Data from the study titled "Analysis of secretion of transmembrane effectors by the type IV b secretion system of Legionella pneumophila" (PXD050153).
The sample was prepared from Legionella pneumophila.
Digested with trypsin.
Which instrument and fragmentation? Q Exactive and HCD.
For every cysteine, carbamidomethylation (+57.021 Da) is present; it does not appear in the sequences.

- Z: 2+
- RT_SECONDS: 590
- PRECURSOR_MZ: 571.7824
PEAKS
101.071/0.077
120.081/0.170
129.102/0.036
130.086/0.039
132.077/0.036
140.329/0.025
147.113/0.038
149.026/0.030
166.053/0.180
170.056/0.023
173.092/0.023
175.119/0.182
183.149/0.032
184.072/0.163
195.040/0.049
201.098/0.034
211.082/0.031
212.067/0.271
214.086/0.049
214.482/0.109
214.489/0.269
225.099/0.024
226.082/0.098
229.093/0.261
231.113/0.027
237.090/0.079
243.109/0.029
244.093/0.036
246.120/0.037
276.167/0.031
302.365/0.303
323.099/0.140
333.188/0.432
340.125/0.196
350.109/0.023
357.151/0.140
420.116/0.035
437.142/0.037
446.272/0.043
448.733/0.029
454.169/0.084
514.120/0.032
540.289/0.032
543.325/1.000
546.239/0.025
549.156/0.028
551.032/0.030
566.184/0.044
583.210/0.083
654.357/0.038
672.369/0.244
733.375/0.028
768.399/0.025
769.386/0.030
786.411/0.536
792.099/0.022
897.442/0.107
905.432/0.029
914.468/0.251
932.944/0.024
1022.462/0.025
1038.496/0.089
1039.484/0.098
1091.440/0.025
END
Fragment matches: 175.119 is y1, 276.167 is y2, 333.188 is y3, 446.272 is y4, 543.325 is y5, 672.369 is y6, 786.411 is y7, 914.468 is y8, 229.093 is b2, 357.151 is b3, 654.357 is y6-18, 768.399 is y7-18, 769.386 is y7-17, 897.442 is y8-17, 448.733 is y8-18^2, 211.082 is b2-18, 212.067 is b2-17, 340.125 is b3-17, 454.169 is b4-17, 583.210 is b5-17, 201.098 is a2, 226.082 is internal NE-18, 243.109 is internal NQ, 244.093 is internal NE, 101.071 is imm Q
Sequences that fit:
1) NNQNEPIGTR - 99%
Calculated mass: 1141.5476 Da | Neutral mass: 1141.550 Da | Residues whose order the peaks leave open: none